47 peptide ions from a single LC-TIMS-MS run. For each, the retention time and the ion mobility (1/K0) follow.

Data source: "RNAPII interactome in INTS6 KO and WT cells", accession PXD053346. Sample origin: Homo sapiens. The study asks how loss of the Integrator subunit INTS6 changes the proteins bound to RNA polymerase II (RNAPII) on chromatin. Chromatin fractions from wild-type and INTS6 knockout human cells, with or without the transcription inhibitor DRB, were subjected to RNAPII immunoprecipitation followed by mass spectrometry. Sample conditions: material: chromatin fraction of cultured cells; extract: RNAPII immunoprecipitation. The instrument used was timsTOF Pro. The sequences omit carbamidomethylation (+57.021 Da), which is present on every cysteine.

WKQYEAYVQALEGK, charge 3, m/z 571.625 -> 1/K0 0.827, RT 28.7 min
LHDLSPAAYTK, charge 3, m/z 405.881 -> 1/K0 0.688, RT 14.8 min
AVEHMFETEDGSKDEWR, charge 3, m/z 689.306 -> 1/K0 0.898, RT 18.6 min
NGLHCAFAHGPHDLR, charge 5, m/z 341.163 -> 1/K0 0.700, RT 12.8 min
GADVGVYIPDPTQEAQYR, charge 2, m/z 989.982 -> 1/K0 1.120, RT 29.2 min
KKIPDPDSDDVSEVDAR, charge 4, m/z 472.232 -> 1/K0 0.806, RT 12.8 min
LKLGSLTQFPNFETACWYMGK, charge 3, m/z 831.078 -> 1/K0 0.933, RT 40.0 min
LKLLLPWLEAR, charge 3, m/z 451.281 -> 1/K0 0.762, RT 40.1 min
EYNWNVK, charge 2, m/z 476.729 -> 1/K0 0.795, RT 17.5 min
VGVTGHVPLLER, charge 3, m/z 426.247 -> 1/K0 0.725, RT 22.5 min
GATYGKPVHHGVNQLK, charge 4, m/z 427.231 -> 1/K0 0.742, RT 7.2 min
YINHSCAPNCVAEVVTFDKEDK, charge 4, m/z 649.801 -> 1/K0 0.907, RT 22.6 min
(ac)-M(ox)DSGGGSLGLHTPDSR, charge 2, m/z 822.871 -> 1/K0 1.009, RT 18.4 min
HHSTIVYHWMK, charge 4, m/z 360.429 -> 1/K0 0.705, RT 13.7 min
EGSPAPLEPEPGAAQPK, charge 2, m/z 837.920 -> 1/K0 1.029, RT 16.9 min
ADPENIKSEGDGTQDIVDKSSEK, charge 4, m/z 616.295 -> 1/K0 0.871, RT 13.8 min
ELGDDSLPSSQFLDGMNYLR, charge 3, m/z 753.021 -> 1/K0 0.929, RT 41.1 min
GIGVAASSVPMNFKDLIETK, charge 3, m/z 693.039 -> 1/K0 0.869, RT 34.8 min
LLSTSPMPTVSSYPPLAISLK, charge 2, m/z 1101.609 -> 1/K0 1.221, RT 40.1 min
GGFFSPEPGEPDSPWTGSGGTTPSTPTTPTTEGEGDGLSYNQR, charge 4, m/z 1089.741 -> 1/K0 0.961, RT 33.3 min
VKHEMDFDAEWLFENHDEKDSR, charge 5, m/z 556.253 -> 1/K0 0.843, RT 27.2 min
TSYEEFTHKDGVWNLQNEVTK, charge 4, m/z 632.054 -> 1/K0 0.892, RT 25.4 min
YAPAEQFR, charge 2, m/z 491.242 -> 1/K0 0.797, RT 14.6 min
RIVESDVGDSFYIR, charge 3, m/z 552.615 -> 1/K0 0.820, RT 23.9 min
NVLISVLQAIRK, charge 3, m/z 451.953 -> 1/K0 0.749, RT 38.2 min
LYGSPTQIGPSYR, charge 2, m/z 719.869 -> 1/K0 0.941, RT 20.9 min
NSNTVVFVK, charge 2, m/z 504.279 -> 1/K0 0.828, RT 17.6 min
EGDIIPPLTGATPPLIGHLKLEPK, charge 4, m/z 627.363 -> 1/K0 0.886, RT 36.2 min
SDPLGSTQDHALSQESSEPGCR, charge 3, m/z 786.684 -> 1/K0 0.910, RT 15.7 min
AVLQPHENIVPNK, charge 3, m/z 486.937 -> 1/K0 0.836, RT 15.8 min
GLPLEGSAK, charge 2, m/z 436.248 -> 1/K0 0.769, RT 15.7 min
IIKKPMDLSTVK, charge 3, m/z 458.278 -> 1/K0 0.788, RT 14.3 min
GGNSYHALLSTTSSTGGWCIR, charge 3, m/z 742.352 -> 1/K0 0.894, RT 27.4 min
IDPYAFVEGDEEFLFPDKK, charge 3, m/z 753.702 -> 1/K0 0.979, RT 41.4 min
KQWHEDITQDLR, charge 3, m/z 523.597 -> 1/K0 0.777, RT 17.0 min
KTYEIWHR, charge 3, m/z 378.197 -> 1/K0 0.688, RT 13.6 min
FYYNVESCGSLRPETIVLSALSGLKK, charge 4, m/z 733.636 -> 1/K0 0.970, RT 41.8 min
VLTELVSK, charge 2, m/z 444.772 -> 1/K0 0.773, RT 18.9 min
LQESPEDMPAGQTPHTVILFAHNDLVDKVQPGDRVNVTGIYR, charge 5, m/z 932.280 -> 1/K0 1.038, RT 31.2 min
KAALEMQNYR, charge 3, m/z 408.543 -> 1/K0 0.715, RT 12.9 min
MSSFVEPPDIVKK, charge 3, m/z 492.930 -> 1/K0 0.762, RT 23.3 min
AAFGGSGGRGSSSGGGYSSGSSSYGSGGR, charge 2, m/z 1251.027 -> 1/K0 1.206, RT 13.7 min
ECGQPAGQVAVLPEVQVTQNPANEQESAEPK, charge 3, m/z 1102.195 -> 1/K0 1.062, RT 28.4 min
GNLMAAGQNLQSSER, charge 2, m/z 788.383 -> 1/K0 1.006, RT 18.2 min
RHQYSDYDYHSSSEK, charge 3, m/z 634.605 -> 1/K0 0.844, RT 7.7 min
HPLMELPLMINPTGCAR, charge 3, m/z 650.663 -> 1/K0 0.909, RT 35.7 min
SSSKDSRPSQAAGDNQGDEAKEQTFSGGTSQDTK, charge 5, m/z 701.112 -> 1/K0 0.933, RT 8.9 min